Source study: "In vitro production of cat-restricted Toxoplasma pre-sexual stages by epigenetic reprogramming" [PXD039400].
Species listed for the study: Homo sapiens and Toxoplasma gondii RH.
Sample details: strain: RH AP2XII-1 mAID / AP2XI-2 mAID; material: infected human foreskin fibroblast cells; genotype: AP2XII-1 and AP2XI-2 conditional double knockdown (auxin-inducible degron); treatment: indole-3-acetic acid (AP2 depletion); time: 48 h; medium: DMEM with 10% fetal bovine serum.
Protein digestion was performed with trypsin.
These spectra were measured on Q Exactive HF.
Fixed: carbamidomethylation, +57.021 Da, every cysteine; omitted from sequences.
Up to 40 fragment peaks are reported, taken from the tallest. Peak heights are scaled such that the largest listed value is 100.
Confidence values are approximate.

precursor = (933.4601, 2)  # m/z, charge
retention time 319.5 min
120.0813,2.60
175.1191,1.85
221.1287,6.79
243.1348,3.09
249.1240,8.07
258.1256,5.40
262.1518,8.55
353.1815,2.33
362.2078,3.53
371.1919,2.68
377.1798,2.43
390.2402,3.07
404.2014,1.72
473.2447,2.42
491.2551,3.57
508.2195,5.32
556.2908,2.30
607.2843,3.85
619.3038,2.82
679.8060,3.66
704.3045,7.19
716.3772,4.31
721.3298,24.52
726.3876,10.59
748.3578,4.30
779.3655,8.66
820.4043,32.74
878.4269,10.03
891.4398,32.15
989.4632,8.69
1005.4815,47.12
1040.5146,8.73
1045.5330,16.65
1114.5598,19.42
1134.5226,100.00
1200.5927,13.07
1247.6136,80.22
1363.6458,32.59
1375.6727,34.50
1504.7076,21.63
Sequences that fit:
1. TFLEQLENAVNVMDSR - very strong
Mods: none
Formula: C79H128N22O28S
Calculated monoisotopic mass: 1864.8989 Da
Error: +3.6 ppm
Bonds covered: 14 of 15
Protein: Uncharacterized protein (BN1205_006830, A0A125YWF7)
Protein positions: 382-397
Organism: Toxoplasma gondii
Order not shown by the fragments: T1-F2
Explained peaks:
- 175.1191: y1
- 262.1518: y2
- 377.1798: y3
- 508.2195: y4
- 607.2843: y5
- 721.3298: y6
- 820.4043: y7
- 891.4398: y8
- 1005.4815: y9
- 1134.5226: y10
- 1247.6136: y11
- 1375.6727: y12
- 1504.7076: y13
- 249.1240: b2
- 362.2078: b3
- 491.2551: b4
- 619.3038: b5
- 704.3045: y6-NH3
- 473.2447: b4-H2O
- 221.1287: a2
- 243.1348: internal-LE
- 353.1815: internal-LEQ-H2O
- 371.1919: internal-LEQ
- 120.0813: F immonium